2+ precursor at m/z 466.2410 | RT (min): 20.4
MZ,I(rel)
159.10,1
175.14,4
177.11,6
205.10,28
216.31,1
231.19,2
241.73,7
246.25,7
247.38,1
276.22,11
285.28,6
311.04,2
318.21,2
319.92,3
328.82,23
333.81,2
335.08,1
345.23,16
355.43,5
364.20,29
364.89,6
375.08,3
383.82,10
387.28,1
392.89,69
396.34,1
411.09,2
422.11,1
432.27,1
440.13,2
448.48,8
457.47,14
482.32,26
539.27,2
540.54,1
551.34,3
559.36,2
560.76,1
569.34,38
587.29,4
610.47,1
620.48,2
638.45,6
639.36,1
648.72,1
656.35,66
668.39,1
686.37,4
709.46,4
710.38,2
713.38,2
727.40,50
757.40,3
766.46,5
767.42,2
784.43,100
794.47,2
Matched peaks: y1 +R = 175.14, y2 +A = 246.25, y3 +V = 345.23, y4 +H = 482.32, y4^2 = 241.73, y5 +S = 569.34, y6 +S = 656.35, y6^2 = 328.82, y7 +A = 727.40, y7^2 = 364.20, y8 +G = 784.43, y8^2 = 392.89, b2 +FG = 205.10, b3 +A = 276.22, b6 +SSH = 587.29, b7 +V = 686.37, b8 +A = 757.40, y5-H2O = 551.34, y6-H2O = 638.45, y7-H2O = 709.46, y8-H2O = 766.46, y8-H2O^2 = 383.82, a2 = 177.11, a6 = 559.36, parent-H2O^2 = 457.47
Best hit: FGASSHVAR
Chance of being right: 99%
Elemental formula: C40H62N14O12; Monoisotopic mass: 930.4672 Da; Precursor mass error: +0.3 ppm; Bonds covered: 8 of 8; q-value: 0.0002; Neutral mass: 930.467 Da; Order not fixed by the main ion series: none

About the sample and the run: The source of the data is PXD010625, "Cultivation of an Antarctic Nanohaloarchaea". Digestion enzyme: trypsin. Instrument used: Orbitrap Fusion Lumos. Fragment tolerance: 0.5 m/z.